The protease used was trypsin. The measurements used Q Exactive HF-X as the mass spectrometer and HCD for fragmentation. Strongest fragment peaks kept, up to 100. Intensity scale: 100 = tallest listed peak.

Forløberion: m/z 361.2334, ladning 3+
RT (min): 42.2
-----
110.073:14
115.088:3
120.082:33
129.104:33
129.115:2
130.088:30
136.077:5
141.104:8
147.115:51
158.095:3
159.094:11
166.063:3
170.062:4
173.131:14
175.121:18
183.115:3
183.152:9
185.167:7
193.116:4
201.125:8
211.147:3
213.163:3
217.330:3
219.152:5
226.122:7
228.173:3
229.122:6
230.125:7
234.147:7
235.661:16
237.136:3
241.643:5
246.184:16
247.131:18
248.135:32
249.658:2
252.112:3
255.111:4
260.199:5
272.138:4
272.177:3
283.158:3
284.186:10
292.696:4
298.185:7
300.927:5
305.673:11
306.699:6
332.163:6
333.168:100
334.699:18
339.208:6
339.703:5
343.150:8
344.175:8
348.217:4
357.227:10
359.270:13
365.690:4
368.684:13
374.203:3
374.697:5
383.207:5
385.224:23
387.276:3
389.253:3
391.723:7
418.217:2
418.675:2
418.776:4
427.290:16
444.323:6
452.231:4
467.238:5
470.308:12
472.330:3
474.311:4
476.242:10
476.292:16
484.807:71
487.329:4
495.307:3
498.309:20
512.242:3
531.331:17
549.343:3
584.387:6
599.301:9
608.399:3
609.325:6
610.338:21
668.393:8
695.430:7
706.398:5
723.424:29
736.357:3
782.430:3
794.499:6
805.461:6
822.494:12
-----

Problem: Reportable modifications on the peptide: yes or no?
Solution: No, none to report.

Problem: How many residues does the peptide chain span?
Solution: Number of residues: 9.

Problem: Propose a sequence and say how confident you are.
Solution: LDRLPQLVK (0.99)

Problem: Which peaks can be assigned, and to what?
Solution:
484.807,y8²⁺
147.115,y1
129.104,y1-H2O
130.088,y1-NH3
723.424,b6
385.224,b3
498.309,b4
246.184,y2
476.292,y8-NH3²⁺
427.290,y7²⁺
359.270,y3
470.308,y4-NH3
357.227,a3
201.125,a2
695.430,a6
298.185,b5²⁺
229.122,b2
584.387,y5
339.208,LPQ internal
706.398,b6-NH3
292.696,y5²⁺
418.776,y7-NH3²⁺
193.116,b3²⁺
487.329,y4
228.173,y2-H2O
495.307,RLPQ internal
249.658,b4²⁺
129.115,immonium R

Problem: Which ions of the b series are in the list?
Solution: b2, b3, b4, b5 and b6.

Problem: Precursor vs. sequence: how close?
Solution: Calculation gives m/z 361.2291, hence an error of +11.8 ppm.